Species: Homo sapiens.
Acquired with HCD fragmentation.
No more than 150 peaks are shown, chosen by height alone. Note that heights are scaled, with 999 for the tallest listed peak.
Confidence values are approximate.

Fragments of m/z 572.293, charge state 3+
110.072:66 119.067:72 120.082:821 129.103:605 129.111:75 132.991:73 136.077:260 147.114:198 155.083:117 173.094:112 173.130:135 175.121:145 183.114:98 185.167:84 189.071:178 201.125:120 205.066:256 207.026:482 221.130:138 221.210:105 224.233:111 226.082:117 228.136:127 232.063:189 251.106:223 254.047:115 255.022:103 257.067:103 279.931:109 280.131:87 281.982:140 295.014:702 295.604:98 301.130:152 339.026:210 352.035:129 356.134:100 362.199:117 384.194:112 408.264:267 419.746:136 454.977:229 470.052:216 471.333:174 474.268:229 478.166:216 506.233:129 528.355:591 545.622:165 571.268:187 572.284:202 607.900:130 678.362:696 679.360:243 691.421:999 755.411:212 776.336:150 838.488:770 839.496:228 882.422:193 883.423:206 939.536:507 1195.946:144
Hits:
* M(+15.99)GSADLNATFYGPVKK (confident)
Mods: oxidation on M1; Calculated mass: 1713.8396 Da; Matched intensity: 41%; Backbone bonds with an ion: 8 of 15; Protein: Cullin-3 (CUL3, Q13618); Protein positions: 554-569; Species: Homo sapiens; Stretches of unproven order: M1-G2, S3-D5, L6-A8, P13-K15
Interpreted peaks:
691.42 y6
120.08 Imm-F
838.49 y7
129.10 y1-H2O
528.36 y5
939.54 y8
136.08 Imm-Y
205.07 b2
839.50 y7 M+1
478.17 b5
147.11 y1
471.33 y4
776.34 b8
419.75 y7²⁺